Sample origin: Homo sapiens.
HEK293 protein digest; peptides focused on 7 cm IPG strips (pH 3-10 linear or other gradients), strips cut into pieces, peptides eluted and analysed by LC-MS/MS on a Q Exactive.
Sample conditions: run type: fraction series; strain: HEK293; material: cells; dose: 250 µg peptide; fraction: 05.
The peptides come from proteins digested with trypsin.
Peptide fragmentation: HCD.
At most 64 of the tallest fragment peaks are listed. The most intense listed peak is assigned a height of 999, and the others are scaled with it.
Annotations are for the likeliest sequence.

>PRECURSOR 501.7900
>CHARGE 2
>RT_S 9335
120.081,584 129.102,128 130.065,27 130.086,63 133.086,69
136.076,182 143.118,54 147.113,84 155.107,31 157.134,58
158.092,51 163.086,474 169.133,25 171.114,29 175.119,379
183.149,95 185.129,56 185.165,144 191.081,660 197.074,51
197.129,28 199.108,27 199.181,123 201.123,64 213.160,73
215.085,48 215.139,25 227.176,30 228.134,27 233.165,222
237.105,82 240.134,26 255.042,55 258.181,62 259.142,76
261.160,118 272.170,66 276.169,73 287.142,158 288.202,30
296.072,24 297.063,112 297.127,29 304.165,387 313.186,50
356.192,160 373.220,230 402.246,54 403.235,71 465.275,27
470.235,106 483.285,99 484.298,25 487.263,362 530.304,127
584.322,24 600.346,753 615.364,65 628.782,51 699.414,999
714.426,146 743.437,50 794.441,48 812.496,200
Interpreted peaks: {"Imm-F": 120.081, "y1-NH3": 158.092, "a1": 163.086, "internal PT-CO": 171.114, "y1": 175.119, "internal IV-CO": 185.165, "b1": 191.081, "internal PT": 199.108, "internal IV": 213.160, "internal LN": 228.134, "y2-NH3": 259.142, "y2": 276.169, "b2": 304.165, "y3-NH3": 356.192, "y3": 373.220, "b3": 403.235, "y4-NH3": 470.235, "y4": 487.263, "y5": 600.346, "y6": 699.414, "y7": 812.496}
Candidates, best first:
* (+43.01)-FIVLNPTR (secure)
Calculated monoisotopic mass: 1001.5658 Da; Error: -0.4 ppm; Cleavages seen: 7 of 7; Protein match: Protein PALS2 (PALS2, Q9NZW5); Protein's organism: Homo sapiens; Precursor neutral mass: 1001.565 Da